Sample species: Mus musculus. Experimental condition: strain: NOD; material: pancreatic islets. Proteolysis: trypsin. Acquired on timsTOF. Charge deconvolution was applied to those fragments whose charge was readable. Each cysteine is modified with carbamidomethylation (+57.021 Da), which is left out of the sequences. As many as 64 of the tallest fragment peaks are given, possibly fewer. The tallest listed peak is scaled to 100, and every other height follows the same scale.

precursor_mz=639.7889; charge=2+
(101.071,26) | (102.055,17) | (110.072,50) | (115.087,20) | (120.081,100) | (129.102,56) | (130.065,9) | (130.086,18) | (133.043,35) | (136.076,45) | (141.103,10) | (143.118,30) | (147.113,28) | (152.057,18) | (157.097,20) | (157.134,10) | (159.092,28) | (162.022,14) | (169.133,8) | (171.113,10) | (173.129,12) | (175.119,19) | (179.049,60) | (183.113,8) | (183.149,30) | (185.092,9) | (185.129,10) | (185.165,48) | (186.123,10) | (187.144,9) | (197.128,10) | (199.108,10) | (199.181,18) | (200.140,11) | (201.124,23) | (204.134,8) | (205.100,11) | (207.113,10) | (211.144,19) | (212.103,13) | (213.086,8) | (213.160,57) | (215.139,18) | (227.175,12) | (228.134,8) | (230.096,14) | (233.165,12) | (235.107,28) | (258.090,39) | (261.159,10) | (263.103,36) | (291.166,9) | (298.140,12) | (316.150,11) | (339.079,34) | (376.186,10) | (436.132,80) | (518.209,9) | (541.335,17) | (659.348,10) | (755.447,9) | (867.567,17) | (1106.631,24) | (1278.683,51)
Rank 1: VLISDSLDPCC (0.65)
Peaks accounted for:
(101.071,26) [n/a] | (102.055,17) [n/a] | (110.072,50) [n/a] | (115.087,20) [n/a] | (120.081,100) [n/a] | (129.102,56) [n/a] | (130.065,9) [n/a] | (130.086,18) [n/a] | (133.043,35) [imm. C(cam)] | (136.076,45) [n/a] | (141.103,10) [n/a] | (143.118,30) [n/a] | (147.113,28) [n/a] | (152.057,18) [n/a] | (157.097,20) [n/a] | (157.134,10) [n/a] | (159.092,28) [n/a] | (162.022,14) [n/a] | (169.133,8) [n/a] | (171.113,10) [n/a] | (173.129,12) [n/a] | (175.119,19) [n/a] | (179.049,60) [y1] | (183.113,8) [n/a] | (183.149,30) [n/a] | (185.092,9) [n/a] | (185.129,10) [n/a] | (185.165,48) [a2] | (186.123,10) [n/a] | (187.144,9) [n/a] | (197.128,10) [n/a] | (199.108,10) [n/a] | (199.181,18) [n/a] | (200.140,11) [n/a] | (201.124,23) [n/a] | (204.134,8) [n/a] | (205.100,11) [n/a] | (207.113,10) [n/a] | (211.144,19) [n/a] | (212.103,13) [n/a] | (213.086,8) [n/a] | (213.160,57) [b2] | (215.139,18) [n/a] | (227.175,12) [n/a] | (228.134,8) [n/a] | (230.096,14) [n/a] | (233.165,12) [n/a] | (235.107,28) [n/a] | (258.090,39) [n/a] | (261.159,10) [n/a] | (263.103,36) [n/a] | (291.166,9) [n/a] | (298.140,12) [n/a] | (316.150,11) [n/a] | (339.079,34) [y2] | (376.186,10) [n/a] | (436.132,80) [y3] | (518.209,9) [n/a] | (541.335,17) [n/a] | (659.348,10) [n/a] | (755.447,9) [n/a] | (867.567,17) [n/a] | (1106.631,24) [n/a] | (1278.683,51) [n/a]